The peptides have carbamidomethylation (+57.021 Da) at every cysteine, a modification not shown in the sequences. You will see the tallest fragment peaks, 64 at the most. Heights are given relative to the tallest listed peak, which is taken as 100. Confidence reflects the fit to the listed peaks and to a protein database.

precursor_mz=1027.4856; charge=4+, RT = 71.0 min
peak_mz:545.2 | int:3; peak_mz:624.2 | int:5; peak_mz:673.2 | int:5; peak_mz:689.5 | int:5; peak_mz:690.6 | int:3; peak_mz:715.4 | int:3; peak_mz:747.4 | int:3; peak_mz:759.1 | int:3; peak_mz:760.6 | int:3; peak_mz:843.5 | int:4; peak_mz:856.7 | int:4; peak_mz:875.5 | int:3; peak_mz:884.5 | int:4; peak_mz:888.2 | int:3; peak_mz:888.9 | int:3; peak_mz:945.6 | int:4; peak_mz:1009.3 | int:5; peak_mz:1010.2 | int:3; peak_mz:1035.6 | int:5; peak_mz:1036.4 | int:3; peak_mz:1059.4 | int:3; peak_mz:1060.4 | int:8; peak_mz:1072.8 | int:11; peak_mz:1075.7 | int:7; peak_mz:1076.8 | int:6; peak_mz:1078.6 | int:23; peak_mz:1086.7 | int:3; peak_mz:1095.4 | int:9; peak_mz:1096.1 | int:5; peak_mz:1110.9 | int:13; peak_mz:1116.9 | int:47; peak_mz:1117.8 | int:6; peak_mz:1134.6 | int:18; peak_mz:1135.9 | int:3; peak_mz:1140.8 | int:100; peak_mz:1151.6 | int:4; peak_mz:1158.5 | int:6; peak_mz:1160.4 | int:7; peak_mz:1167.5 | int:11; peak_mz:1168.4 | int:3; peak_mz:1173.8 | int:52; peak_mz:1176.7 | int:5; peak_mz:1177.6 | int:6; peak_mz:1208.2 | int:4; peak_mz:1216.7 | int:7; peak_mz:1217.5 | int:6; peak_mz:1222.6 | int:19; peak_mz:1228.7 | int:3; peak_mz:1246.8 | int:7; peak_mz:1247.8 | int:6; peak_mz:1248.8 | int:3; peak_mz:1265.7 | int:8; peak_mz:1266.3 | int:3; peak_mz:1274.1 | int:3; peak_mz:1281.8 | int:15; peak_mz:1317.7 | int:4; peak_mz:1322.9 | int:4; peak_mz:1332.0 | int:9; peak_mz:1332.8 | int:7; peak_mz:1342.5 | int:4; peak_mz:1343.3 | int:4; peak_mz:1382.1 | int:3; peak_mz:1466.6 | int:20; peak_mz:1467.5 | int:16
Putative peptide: LAEEFVADEATPATTENEATPAHGEHAAPAGHHGEIAETK (very high, 99%)
Modifications: none
Calculated monoisotopic mass: 4105.8890 Da
Precursor error: +5.9 ppm
Explained intensity: 35%
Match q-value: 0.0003
Taxon: Bdellovibrio bacteriovorus
Order not fixed by the main ion series: L1-E3, F5-V6, E9-A10, P12-T14, T15-E18, A19-T20, P21-A27, P29-A30, G31-H32, G34-K40
Marked peaks:
peak_mz:545.2 | int:3 | id:unknown; peak_mz:624.2 | int:5 | id:unknown; peak_mz:673.2 | int:5 | id:unknown; peak_mz:689.5 | int:5 | id:b6; peak_mz:690.6 | int:3 | id:unknown; peak_mz:715.4 | int:3 | id:unknown; peak_mz:747.4 | int:3 | id:y7; peak_mz:759.1 | int:3 | id:unknown; peak_mz:760.6 | int:3 | id:b7; peak_mz:843.5 | int:4 | id:unknown; peak_mz:856.7 | int:4 | id:unknown; peak_mz:875.5 | int:3 | id:b8; peak_mz:884.5 | int:4 | id:y8; peak_mz:888.2 | int:3 | id:unknown; peak_mz:888.9 | int:3 | id:unknown; peak_mz:945.6 | int:4 | id:unknown; peak_mz:1009.3 | int:5 | id:y20 2+; peak_mz:1010.2 | int:3 | id:unknown; peak_mz:1035.6 | int:5 | id:unknown; peak_mz:1036.4 | int:3 | id:unknown; peak_mz:1059.4 | int:3 | id:unknown; peak_mz:1060.4 | int:8 | id:unknown; peak_mz:1072.8 | int:11 | id:unknown; peak_mz:1075.7 | int:7 | id:b10; peak_mz:1076.8 | int:6 | id:unknown; peak_mz:1078.6 | int:23 | id:y10; peak_mz:1086.7 | int:3 | id:unknown; peak_mz:1095.4 | int:9 | id:y22 2+; peak_mz:1096.1 | int:5 | id:unknown; peak_mz:1110.9 | int:13 | id:unknown; peak_mz:1116.9 | int:47 | id:y33 3+; peak_mz:1117.8 | int:6 | id:unknown; peak_mz:1134.6 | int:18 | id:unknown; peak_mz:1135.9 | int:3 | id:unknown; peak_mz:1140.8 | int:100 | id:unknown; peak_mz:1151.6 | int:4 | id:unknown; peak_mz:1158.5 | int:6 | id:unknown; peak_mz:1160.4 | int:7 | id:unknown; peak_mz:1167.5 | int:11 | id:y35-H2O 3+; peak_mz:1168.4 | int:3 | id:unknown; peak_mz:1173.8 | int:52 | id:unknown; peak_mz:1176.7 | int:5 | id:b11; peak_mz:1177.6 | int:6 | id:unknown; peak_mz:1208.2 | int:4 | id:unknown; peak_mz:1216.7 | int:7 | id:unknown; peak_mz:1217.5 | int:6 | id:unknown; peak_mz:1222.6 | int:19 | id:y36 3+; peak_mz:1228.7 | int:3 | id:y12-H2O; peak_mz:1246.8 | int:7 | id:y12; peak_mz:1247.8 | int:6 | id:y12 13C; peak_mz:1248.8 | int:3 | id:unknown; peak_mz:1265.7 | int:8 | id:y37 3+; peak_mz:1266.3 | int:3 | id:unknown; peak_mz:1274.1 | int:3 | id:unknown; peak_mz:1281.8 | int:15 | id:unknown; peak_mz:1317.7 | int:4 | id:y13; peak_mz:1322.9 | int:4 | id:unknown; peak_mz:1332.0 | int:9 | id:y26 2+; peak_mz:1332.8 | int:7 | id:unknown; peak_mz:1342.5 | int:4 | id:unknown; peak_mz:1343.3 | int:4 | id:unknown; peak_mz:1382.1 | int:3 | id:unknown; peak_mz:1466.6 | int:20 | id:y29 2+; peak_mz:1467.5 | int:16 | id:unknown

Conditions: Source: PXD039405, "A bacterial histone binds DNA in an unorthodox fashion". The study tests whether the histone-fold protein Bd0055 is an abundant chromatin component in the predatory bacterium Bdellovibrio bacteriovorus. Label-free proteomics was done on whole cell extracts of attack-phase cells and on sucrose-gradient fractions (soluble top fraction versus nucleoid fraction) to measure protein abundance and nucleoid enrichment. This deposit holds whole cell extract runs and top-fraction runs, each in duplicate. Recorded for this sample: organism: Bdellovibrio bacteriovorus; material: cells; extract: sucrose gradient top fraction (soluble cytosolic proteins); method: LTQ Orbitrap Velos, CID, 120 min stepped gradient. enzyme=trypsin. Fragmentation was done with CID. MS2 resolution: low (0.5 m/z tolerance).